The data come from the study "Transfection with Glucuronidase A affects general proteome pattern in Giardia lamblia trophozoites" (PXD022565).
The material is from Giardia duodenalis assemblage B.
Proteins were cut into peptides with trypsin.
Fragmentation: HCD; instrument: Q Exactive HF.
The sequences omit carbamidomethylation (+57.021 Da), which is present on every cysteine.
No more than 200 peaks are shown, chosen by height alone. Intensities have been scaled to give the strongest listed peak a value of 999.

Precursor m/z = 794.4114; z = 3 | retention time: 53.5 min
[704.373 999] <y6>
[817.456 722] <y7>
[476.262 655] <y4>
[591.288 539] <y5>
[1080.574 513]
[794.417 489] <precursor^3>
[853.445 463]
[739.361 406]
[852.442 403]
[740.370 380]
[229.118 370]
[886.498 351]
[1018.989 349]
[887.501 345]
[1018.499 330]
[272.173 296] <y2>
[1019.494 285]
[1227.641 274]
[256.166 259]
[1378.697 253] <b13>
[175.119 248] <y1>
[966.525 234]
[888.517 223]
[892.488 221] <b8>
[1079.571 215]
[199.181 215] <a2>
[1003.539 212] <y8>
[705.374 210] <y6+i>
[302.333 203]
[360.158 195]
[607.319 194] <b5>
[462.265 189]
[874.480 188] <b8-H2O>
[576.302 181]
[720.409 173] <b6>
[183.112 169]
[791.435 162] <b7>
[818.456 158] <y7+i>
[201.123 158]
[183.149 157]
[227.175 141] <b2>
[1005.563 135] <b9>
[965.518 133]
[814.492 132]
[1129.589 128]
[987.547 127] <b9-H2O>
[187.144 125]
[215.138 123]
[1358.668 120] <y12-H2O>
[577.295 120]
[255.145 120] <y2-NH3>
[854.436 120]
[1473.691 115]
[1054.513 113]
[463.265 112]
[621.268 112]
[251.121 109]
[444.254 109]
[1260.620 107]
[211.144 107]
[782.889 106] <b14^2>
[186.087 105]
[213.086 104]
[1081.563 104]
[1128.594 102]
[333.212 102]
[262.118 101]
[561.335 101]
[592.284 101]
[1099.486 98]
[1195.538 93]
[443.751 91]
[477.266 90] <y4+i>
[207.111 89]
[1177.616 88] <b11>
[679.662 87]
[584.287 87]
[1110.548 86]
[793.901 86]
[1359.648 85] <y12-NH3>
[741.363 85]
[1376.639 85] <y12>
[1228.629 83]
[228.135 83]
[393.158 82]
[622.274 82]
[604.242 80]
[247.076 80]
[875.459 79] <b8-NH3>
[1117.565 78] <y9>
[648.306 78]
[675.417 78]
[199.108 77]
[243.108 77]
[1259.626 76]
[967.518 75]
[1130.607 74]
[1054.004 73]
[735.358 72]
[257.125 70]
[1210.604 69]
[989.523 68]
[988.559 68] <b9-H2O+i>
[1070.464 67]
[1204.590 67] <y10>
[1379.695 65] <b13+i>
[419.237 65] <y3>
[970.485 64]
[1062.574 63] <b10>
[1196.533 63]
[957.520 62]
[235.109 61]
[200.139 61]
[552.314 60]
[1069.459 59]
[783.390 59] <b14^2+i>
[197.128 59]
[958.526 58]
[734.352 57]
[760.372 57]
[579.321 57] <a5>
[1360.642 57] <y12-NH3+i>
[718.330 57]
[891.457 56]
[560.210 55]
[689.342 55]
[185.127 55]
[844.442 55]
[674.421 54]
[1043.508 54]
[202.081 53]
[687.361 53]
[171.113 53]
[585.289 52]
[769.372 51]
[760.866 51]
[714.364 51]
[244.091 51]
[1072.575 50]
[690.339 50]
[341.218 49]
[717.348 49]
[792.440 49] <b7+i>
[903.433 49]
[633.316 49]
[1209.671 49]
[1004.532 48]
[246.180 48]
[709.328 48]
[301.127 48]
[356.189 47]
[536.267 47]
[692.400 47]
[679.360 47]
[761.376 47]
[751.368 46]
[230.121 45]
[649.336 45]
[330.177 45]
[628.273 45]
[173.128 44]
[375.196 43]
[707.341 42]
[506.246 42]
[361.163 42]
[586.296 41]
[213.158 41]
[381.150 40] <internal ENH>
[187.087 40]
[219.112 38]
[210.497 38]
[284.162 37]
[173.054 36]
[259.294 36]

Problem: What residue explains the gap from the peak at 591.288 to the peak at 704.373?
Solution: The match is leucine or isoleucine (L/I): gap 113.085, residue mass 113.084.

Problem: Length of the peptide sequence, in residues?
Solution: It has 21 residues.

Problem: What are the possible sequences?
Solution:
1. LIENHIATIGDSNWLLDGFPR: very strong

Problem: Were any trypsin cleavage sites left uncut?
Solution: Zero missed sites.

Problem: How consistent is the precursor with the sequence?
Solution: A theoretical m/z of 794.4131 puts the error at -2.2 ppm.

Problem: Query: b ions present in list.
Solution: b2, b5, b6, b7, b8, b9, b10, b11, b13 and b14.